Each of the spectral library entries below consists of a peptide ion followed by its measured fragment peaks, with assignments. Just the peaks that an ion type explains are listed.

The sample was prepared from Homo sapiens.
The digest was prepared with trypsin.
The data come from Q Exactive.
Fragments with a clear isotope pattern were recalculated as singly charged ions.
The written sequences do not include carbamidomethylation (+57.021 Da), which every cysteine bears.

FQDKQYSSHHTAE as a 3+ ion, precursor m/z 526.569
> 110.071:254 "imm(H)"
> 120.081:999 "imm(F)"
> 130.050:69 "y1-H2O"
> 136.076:171 "imm(Y)"
> 145.097:22 "internal-TA-CO"
> 148.061:174 "y1"
> 173.092:26 "internal-TA"
> 219.098:59 "y2"
> 239.114:42 "internal-HT"
> 244.129:20 "internal-DK"
> 259.106:22 "b2-NH3"
> 275.124:17 "internal-HH"
> 276.134:86 "b2"
> 372.189:25 "internal-QDK"
> 391.160:14 "b3"
> 439.194:48 "y4-H2O"
> 457.204:52 "y4"
> 594.266:16 "y5"
> 630.289:12 "b5-NH3"
> 681.291:13 "y6"
> 750.325:13 "y7-H2O"
> 768.326:19 "y7"
> 1042.425:14 "y9-NH3"
Chance of being right: 0.99